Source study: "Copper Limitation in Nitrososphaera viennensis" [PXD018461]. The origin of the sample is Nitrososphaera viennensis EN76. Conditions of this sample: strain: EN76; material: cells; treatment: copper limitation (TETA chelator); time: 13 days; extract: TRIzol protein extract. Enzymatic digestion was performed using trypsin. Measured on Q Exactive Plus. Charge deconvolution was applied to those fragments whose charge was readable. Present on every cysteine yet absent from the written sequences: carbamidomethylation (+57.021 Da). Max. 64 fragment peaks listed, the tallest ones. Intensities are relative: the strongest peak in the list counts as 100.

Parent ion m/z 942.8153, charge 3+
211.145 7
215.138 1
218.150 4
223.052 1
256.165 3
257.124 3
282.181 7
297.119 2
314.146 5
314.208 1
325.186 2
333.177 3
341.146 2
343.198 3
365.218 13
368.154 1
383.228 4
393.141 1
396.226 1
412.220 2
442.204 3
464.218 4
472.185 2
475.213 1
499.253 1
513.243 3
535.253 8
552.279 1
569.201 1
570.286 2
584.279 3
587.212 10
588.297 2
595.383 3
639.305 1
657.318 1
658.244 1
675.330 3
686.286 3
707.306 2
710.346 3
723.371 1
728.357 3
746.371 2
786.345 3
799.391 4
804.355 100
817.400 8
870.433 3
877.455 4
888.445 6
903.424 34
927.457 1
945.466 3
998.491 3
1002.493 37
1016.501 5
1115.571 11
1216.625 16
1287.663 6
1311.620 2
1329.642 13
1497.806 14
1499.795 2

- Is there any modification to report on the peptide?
  No modification to report.

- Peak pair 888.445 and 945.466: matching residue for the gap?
  The distance between the peaks is 57.021, which fits the residue mass of glycine (G), 57.021.

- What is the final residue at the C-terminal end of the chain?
  Lysine (K).

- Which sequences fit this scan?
  - ALASSSASAAAGAGQQPLATLVVPGDAMDAK | 0.99

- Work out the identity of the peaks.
  int(PL): 211.145
int(TL): 215.138
y2: 218.150
b3: 256.165
int(QQ): 257.124
int(PLA): 282.181
int(GQQ): 314.146
int(TLV): 314.208
b4-H2O: 325.186
y3: 333.177
int(PGDA): 341.146
b4: 343.198
int(PLAT): 383.228
b5-H2O: 412.220
y4: 464.218
int(PGDAM): 472.185
b6-H2O: 499.253
y5: 535.253
b7-H2O: 570.286
int(PGDAMD): 587.212
b7: 588.297
int(PLATLV): 595.383
b8-H2O: 657.318
b8: 675.330
y7: 707.306
b9-H2O: 728.357
b9: 746.371
y8-H2O: 786.345
b10-H2O: 799.391
y8: 804.355
b10: 817.400
b11-H2O: 870.433
y17++: 877.455
b11: 888.445
y9: 903.424
b12-H2O: 927.457
b12: 945.466
b13-H2O: 998.491
y10: 1002.493
b13: 1016.501
y11: 1115.571
y12: 1216.625
y13: 1287.663
b16-H2O: 1311.620
b16: 1329.642
y15: 1497.806